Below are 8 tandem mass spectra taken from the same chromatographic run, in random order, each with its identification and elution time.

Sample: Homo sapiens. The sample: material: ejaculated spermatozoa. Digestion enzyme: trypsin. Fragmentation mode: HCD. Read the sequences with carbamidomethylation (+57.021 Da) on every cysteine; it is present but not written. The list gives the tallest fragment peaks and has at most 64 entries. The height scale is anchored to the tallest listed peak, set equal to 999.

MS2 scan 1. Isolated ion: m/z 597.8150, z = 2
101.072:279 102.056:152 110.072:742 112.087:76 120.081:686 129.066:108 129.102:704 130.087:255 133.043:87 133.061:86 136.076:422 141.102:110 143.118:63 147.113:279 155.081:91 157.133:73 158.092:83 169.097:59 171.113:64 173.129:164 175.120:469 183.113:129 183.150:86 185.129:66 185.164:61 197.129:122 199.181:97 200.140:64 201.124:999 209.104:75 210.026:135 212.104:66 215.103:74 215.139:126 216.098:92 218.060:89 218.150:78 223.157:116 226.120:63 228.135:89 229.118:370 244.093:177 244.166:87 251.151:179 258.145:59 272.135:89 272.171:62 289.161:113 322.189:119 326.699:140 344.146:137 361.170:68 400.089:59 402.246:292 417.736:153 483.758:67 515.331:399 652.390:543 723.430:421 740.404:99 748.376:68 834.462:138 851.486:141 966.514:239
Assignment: DLDQAHLLNR
Probability: 0.99
Assigned peaks: imm Q 101.072; imm H 110.072; imm R-NH3 112.087; y1-NH3 158.092; y1 175.120; internal LN-CO 200.140; a2 201.124; internal AH 209.104; internal DQ-CO 216.098; internal HL-CO 223.157; internal LN 228.135; b2 229.118; internal DQ 244.093; internal HL 251.151; y2-NH3 272.135; y2 289.161; internal AHL 322.189; y5(2+) 326.699; b3 344.146; y3 402.246; y7-NH3(2+) 417.736; y8(2+) 483.758; y4 515.331; y5 652.390; y6 723.430; y7-NH3 834.462; y7 851.486; y8 966.514
Elution time: 26.8 minutes

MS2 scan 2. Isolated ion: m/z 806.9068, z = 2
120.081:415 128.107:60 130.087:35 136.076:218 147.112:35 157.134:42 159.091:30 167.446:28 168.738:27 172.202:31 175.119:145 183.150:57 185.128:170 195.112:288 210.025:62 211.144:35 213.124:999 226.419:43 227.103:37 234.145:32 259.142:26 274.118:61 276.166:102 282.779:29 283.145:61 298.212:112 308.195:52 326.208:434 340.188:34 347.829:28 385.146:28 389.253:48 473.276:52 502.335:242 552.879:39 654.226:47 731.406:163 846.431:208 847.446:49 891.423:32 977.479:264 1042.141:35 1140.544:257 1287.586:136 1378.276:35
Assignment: [+42.0106]-IGLFYMDNDLITR
Probability: 0.99
Assigned peaks: imm F 120.081; a1 128.107; imm Y 136.076; y1 175.119; a2 185.128; b2-H2O 195.112; b2 213.124; y2-NH3 259.142; y2 276.166; a3 298.212; b3-H2O 308.195; b3 326.208; y3 389.253; b4 473.276; y4 502.335; y6 731.406; y7 846.431; y8 977.479; y9 1140.544
Elution time: 65.1 minutes

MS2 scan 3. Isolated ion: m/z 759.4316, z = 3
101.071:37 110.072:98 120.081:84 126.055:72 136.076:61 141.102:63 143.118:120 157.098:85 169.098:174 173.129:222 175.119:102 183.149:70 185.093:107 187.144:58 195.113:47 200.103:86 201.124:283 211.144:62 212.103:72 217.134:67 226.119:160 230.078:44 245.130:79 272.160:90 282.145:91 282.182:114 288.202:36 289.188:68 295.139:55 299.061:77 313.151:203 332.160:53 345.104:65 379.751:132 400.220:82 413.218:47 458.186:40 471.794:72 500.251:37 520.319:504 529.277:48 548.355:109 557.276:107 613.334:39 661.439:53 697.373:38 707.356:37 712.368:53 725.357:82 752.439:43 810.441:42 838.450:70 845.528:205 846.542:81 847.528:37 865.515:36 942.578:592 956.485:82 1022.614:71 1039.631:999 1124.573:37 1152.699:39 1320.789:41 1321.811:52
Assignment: SLAQPQSPFPALPPSPLFLIR
Probability: 0.99
Assigned peaks: imm Q 101.071; imm F 120.081; internal PA-CO 141.102; internal SP-CO 157.098; internal PA 169.098; a2 173.129; y1 175.119; internal LP-CO 183.149; internal SP 185.093; internal PP 195.113; internal AQ 200.103; b2 201.124; internal LP 211.144; internal PF-CO 217.134; internal QP 226.119; internal PF 245.130; b3 272.160; internal PPS 282.145; internal PAL 282.182; y2 288.202; internal PQS-H2O 295.139; internal PQS 313.151; internal SPF 332.160; y6(2+) 379.751; b4 400.220; internal PFPA 413.218; y8(2+) 471.794; y9(2+) 520.319; y4 548.355; internal PQSPF 557.276; y5 661.439; b7 712.368; y7 845.528; y8 942.578; b9 956.485; y9-NH3 1022.614; y9 1039.631; b11 1124.573
Elution time: 65.6 minutes

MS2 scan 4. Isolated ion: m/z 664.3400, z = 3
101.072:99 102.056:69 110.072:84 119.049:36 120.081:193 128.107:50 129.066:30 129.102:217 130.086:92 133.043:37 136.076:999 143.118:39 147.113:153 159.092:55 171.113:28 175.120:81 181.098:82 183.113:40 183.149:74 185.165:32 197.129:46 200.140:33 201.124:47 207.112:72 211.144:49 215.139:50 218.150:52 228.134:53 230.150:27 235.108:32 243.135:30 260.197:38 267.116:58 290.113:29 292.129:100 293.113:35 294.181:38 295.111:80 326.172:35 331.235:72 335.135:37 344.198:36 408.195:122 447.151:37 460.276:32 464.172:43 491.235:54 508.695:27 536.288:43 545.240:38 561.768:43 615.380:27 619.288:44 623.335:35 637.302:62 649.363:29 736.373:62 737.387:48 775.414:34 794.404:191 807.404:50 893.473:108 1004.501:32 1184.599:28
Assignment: M[+15.9949]FLTQVAYQVGNYELAK
Probability: 0.90
Assigned peaks: imm Q 101.072; imm E 102.056; imm F 120.081; y1-H2O 129.102; y1-NH3 130.086; imm Y 136.076; internal VA-CO 143.118; y1 147.113; internal VA 171.113; internal LT-H2O 197.129; y2-H2O 200.140; y2-NH3 201.124; internal AY-CO 207.112; internal LT 215.139; y2 218.150; internal QV 228.134; internal AY 235.108; internal EL 243.135; a2 267.116; internal YQ 292.129; internal YE 293.113; b2 295.111; y3 331.235; internal GNY 335.135; b3-CH4SO 344.198; b3 408.195; y4 460.276; b4-H2O 491.235; b5-H2O 619.288; y5 623.335; b5 637.302; b6 736.373; y6 737.387; y7 794.404; b7 807.404; y8 893.473; y9-NH3 1004.501; y10 1184.599
Elution time: 49.9 minutes

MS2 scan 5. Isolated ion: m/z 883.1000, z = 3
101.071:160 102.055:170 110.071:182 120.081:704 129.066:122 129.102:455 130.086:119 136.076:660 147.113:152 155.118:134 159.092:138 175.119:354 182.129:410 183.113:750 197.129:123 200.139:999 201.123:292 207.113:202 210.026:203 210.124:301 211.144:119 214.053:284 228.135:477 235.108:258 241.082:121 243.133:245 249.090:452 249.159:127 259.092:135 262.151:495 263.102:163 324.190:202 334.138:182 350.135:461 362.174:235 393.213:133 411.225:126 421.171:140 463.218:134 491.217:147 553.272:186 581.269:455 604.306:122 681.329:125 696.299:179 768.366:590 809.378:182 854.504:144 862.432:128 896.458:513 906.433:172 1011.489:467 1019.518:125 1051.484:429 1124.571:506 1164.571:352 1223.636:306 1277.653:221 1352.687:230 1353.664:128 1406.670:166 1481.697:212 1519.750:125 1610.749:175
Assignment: QVLSFDAYLEEEVLDKSQTNYR
Probability: 0.99
Assigned peaks: a1 101.071; imm E 102.055; imm F 120.081; imm Y 136.076; y1 175.119; internal LS-H2O 183.113; a2 200.139; internal LS 201.123; internal SF-CO 207.113; b2-H2O 210.124; b2 228.135; internal SF 235.108; internal EE-H2O 241.082; internal LE 243.133; internal EE 259.092; internal FD 263.102; b3-NH3 324.190; internal FDA 334.138; internal SFD 350.135; b4-NH3 411.225; internal SFDA 421.171; internal LSFD 463.218; y4 553.272; y5 681.329; y6 768.366; y14(2+) 862.432; y7 896.458; b8-H2O 906.433; y8 1011.489; b9-H2O 1019.518; y9 1124.571; y10 1223.636; y11 1352.687; b12-H2O 1406.670; y13 1610.749
Elution time: 52.5 minutes

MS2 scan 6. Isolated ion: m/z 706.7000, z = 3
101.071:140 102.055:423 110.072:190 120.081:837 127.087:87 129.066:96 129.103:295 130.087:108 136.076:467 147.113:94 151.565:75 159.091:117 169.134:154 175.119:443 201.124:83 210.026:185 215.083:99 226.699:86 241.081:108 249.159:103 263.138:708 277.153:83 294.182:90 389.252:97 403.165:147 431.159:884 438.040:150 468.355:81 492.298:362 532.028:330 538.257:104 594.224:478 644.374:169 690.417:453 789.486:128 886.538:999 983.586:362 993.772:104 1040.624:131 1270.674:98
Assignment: [+42.0106]-CDLYLLEEGPPVTTVLTR
Probability: 0.99
Assigned peaks: imm E 102.055; imm Y 136.076; y1 175.119; internal VT 201.124; internal LY-CO 249.159; internal LY 277.153; internal PPV 294.182; y3 389.252; a3 403.165; b3 431.159; y9(2+) 492.298; b4 594.224; y6 690.417; y7 789.486; y8 886.538; y9 983.586
Elution time: 63.2 minutes

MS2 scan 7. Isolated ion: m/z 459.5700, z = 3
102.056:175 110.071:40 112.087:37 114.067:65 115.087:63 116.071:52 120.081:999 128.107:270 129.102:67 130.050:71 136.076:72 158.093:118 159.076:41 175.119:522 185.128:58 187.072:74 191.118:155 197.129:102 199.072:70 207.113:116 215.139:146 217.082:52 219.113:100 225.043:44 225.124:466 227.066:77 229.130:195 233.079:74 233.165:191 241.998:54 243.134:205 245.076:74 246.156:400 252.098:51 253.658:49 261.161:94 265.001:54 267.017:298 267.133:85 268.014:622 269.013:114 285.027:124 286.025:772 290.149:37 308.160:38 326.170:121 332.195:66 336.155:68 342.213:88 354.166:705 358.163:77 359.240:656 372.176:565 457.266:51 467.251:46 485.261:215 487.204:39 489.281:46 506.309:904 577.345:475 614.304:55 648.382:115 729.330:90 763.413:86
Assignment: [+42.0106]-ISEIEDAAFLAR
Probability: 0.90
Assigned peaks: imm E 102.056; imm R-NH3 112.087; imm F 120.081; a1 128.107; y1-NH3 158.093; internal DA-CO 159.076; y1 175.119; internal LA 185.128; internal DA 187.072; internal AF-CO 191.118; internal SE-H2O 199.072; a2 215.139; internal SE 217.082; internal AF 219.113; b2-H2O 225.124; internal ED-H2O 227.066; y2-NH3 229.130; internal FL-CO 233.165; b2 243.134; internal ED 245.076; y2 246.156; y4(2+) 253.658; internal FL 261.161; internal AAF 290.149; internal AFL 332.195; y3-NH3 342.213; b3-H2O 354.166; internal IED 358.163; y3 359.240; b3 372.176; a4 457.266; b4-H2O 467.251; b4 485.261; internal EIED 487.204; y4-NH3 489.281; y4 506.309; y5 577.345; b5 614.304; y6 648.382; b6 729.330; y7 763.413
Elution time: 50.5 minutes

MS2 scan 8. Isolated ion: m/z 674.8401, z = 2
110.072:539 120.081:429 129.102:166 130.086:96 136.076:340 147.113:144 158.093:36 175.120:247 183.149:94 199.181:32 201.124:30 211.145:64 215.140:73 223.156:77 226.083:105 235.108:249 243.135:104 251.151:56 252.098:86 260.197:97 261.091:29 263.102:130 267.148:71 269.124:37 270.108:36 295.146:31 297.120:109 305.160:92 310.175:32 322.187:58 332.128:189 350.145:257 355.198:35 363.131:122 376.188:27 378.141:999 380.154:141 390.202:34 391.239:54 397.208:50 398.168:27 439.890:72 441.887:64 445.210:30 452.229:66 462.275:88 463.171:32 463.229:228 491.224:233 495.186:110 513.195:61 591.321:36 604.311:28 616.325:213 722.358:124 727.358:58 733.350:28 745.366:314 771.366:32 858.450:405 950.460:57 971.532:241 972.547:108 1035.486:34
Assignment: [-17.0265]-QEHLIEFFFR
Probability: 0.99
Assigned peaks: imm H 110.072; imm F 120.081; y1-NH3 158.093; y1 175.120; internal IE-CO 215.140; internal HL-CO 223.156; internal IE 243.135; internal HL 251.151; internal FF-CO 267.148; internal FF 295.146; y2-NH3 305.160; y2 322.187; a3 350.145; b3 378.141; internal IEF 390.202; y3-NH3 452.229; a4 463.229; b4 491.224; b5 604.311; y4 616.325; y5-H2O 727.358; b6 733.350; y5 745.366; y6 858.450; y7 971.532
Elution time: 61.0 minutes